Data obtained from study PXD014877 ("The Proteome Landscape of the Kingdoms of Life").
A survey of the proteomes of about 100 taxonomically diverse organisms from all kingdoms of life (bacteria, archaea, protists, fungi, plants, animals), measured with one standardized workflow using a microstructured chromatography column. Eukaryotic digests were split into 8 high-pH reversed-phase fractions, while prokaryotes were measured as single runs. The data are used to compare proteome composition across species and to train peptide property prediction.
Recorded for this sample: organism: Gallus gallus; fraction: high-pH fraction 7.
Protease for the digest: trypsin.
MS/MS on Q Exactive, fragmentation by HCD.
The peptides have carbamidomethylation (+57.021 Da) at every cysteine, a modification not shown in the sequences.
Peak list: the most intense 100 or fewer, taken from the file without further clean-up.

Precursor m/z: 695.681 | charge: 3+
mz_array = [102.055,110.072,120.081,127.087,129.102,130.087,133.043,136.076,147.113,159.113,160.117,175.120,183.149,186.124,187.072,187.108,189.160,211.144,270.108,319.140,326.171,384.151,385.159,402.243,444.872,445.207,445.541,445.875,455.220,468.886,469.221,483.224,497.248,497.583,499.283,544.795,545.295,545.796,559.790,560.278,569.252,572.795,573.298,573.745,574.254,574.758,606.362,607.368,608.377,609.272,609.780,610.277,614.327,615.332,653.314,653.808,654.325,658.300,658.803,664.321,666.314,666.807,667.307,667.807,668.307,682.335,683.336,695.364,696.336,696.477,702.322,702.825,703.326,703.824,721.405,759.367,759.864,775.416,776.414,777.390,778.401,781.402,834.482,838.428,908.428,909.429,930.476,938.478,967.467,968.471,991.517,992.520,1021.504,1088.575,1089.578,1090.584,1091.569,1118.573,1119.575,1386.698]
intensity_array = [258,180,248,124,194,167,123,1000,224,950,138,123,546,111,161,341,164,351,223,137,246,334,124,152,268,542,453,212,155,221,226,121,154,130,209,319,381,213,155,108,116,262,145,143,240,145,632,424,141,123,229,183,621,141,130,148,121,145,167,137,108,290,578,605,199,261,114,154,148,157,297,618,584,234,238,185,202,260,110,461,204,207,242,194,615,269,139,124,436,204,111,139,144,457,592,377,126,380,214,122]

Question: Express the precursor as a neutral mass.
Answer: 2084.021 Da. Working: subtract the proton mass 1.00728 from the m/z, then multiply by 3.

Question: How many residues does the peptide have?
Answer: The peptide has 18 residues.

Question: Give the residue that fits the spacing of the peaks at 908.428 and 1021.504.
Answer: The separation is 113.076, consistent with leucine or isoleucine (L/I) at residue mass 113.084.

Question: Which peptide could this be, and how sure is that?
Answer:
* HCALSLVGEPIMYPDINR (99%)

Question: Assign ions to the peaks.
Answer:
102.055: imm(E)
110.072: imm(H)
133.043: imm(C(cam))
136.076: imm(Y)
175.120: y1
326.171: int PDI
402.243: y3
559.790: y9^2+
569.252: b5
614.327: y5
615.332: y5 isotope
664.321: b6-H2O
682.335: b6
683.336: b6 isotope
759.367: y6-H2O
777.390: y6
778.401: y6 isotope
781.402: b7
838.428: b8
908.428: y7
909.429: y7 isotope
967.467: b9
968.471: b9 isotope
1021.504: y8
1118.573: y9
1119.575: y9 isotope
1386.698: y12-NH3

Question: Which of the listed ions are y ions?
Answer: y1, y3, y5, y6, y7, y8 and y9.

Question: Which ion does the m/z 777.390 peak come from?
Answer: m/z 777.390 is labelled y6, which refers to the last 6 residues (YPDINR), charge 1+.